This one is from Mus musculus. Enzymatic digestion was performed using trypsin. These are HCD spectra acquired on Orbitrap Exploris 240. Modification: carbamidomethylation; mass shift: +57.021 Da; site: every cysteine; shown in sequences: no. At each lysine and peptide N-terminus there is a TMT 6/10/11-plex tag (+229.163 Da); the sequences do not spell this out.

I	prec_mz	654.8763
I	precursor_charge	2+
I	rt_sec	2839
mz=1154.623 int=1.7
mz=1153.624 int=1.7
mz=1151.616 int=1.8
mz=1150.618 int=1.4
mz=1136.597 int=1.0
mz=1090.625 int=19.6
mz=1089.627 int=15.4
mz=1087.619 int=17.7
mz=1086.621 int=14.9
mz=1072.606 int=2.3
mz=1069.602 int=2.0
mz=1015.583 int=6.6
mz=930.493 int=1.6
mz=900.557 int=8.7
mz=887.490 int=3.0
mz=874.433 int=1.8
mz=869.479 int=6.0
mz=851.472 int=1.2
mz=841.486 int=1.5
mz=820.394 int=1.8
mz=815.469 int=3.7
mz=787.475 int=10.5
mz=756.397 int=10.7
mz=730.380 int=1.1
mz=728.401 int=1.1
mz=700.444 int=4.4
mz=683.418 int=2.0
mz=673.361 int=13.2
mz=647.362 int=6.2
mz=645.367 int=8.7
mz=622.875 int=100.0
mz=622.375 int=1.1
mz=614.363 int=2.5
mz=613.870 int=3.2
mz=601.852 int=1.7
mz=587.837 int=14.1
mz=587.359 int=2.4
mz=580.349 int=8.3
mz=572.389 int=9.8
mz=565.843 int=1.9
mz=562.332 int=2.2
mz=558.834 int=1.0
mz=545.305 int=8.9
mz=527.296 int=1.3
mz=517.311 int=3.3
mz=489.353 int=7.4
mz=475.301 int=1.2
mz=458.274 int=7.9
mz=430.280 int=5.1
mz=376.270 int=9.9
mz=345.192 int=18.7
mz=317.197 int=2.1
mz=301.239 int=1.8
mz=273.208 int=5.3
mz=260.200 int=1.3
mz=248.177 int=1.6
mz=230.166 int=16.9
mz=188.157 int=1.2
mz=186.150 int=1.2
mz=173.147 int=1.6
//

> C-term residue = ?
Lysine, K.

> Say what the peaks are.
ion	m/z
cleaved tag	230.17
a1	317.20
b1	345.19
y1	376.27
a2	430.28
b2	458.27
y2	489.35
a3	517.31
b3-H2O	527.30
b3	545.31
y3-CH4SO	572.39
prec-CH4SO^2+	622.88
a4	645.37
b4	673.36
y4-CH4SO	700.44
b5-CH4SO	756.40
y5-CH4SO	787.48
b5	820.39
y5	851.47
b6-CH4SO	869.48
y6-CH4SO	900.56

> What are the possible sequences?
DLSQM[Oxidation]LK
How sure: good